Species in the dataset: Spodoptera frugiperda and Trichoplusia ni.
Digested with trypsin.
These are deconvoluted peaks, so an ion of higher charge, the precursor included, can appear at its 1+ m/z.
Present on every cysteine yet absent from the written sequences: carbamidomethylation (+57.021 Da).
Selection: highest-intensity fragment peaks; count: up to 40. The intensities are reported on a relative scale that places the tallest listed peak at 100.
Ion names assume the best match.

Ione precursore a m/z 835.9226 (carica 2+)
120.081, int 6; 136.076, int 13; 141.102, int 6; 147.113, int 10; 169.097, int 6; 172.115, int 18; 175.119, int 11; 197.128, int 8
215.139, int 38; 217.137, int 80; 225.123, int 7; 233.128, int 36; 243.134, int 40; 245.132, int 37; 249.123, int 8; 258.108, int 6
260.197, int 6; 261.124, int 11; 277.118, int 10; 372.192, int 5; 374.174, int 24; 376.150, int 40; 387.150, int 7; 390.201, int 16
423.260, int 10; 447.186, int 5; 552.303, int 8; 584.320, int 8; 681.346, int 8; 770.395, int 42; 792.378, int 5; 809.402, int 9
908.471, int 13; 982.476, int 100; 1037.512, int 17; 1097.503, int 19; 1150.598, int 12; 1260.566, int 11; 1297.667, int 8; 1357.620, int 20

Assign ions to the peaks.
147.113 is y1 +K, 260.197 is y2 +I, 423.260 is y3 +Y, 552.303 is y4 +E, 681.346 is y5 +E, 809.402 is y6 +Q, 908.471 is y7 +V, 1037.512 is y8 +E, 1150.598 is y9 +L, 1297.667 is y10 +F, 770.395 is y12++ +LE, 245.132 is b2 +ML, 374.174 is b3 +E, 792.378 is y6-NH3, 217.137 is a2, 215.139 is int LE-CO, 225.123 is int LE-H2O, 243.134 is int LE, 249.123 is int EF-CO, 258.108 is int QE, 277.118 is int EF, 372.192 is int LEF-H2O, 387.150 is int QEE, 390.201 is int LEF, 120.081 is imm. F, 136.076 is imm. Y

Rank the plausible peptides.
MLEFLEVQEEYIK - 0.99

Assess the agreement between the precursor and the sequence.
The m/z calculates to 835.9209, so the error is +2.0 ppm.